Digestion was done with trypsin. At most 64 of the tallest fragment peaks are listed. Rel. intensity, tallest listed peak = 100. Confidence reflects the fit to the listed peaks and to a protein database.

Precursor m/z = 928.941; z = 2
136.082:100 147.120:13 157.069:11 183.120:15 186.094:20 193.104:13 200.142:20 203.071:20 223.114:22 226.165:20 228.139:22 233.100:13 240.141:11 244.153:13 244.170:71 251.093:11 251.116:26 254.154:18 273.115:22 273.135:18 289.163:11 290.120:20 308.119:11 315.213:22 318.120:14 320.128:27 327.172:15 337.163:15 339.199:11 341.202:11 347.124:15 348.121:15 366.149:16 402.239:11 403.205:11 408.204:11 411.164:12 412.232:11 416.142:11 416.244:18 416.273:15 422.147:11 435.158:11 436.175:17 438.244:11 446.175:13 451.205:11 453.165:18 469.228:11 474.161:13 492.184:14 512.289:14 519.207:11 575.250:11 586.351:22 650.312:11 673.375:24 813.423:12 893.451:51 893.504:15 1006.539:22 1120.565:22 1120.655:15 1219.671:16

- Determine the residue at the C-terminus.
  The residue is lysine (K).

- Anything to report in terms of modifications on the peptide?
  Nope.

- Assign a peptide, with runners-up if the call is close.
  SDYSGQVNLGYSGITAPK
Reliability: confident

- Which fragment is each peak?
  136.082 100 none
147.120 13 none
157.069 11 none
183.120 15 none
186.094 20 none
193.104 13 none
200.142 20 none
203.071 20 b2
223.114 22 none
226.165 20 none
228.139 22 none
233.100 13 none
240.141 11 none
244.153 13 none
244.170 71 y2
251.093 11 none
251.116 26 none
254.154 18 none
273.115 22 internal SGQ
273.135 18 none
289.163 11 none
290.120 20 none
308.119 11 internal YSG
315.213 22 y3
318.120 14 none
320.128 27 none
327.172 15 none
337.163 15 none
339.199 11 none
341.202 11 none
347.124 15 none
348.121 15 b3-H2O
366.149 16 none
402.239 11 none
403.205 11 none
408.204 11 none
411.164 12 none
412.232 11 none
416.142 11 none
416.244 18 y4
416.273 15 none
422.147 11 none
435.158 11 b4-H2O
436.175 17 internal YSGQ
438.244 11 y9-H2O++
446.175 13 none
451.205 11 none
453.165 18 b4
469.228 11 none
474.161 13 none
492.184 14 b5-H2O
512.289 14 y5-NH3
519.207 11 none
575.250 11 none
586.351 22 y6
650.312 11 none
673.375 24 y7
813.423 12 none
893.451 51 y9
893.504 15 none
1006.539 22 y10
1120.565 22 y11
1120.655 15 none
1219.671 16 y12

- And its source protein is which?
  Ligand-gated channel (fecA_1, A0A377RNX1, Helicobacter pylori), residues 43 to 60; the same sequence is also encoded elsewhere (other genes: 33).

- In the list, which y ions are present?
  y2, y3, y4, y6, y7, y9, y10, y11 and y12.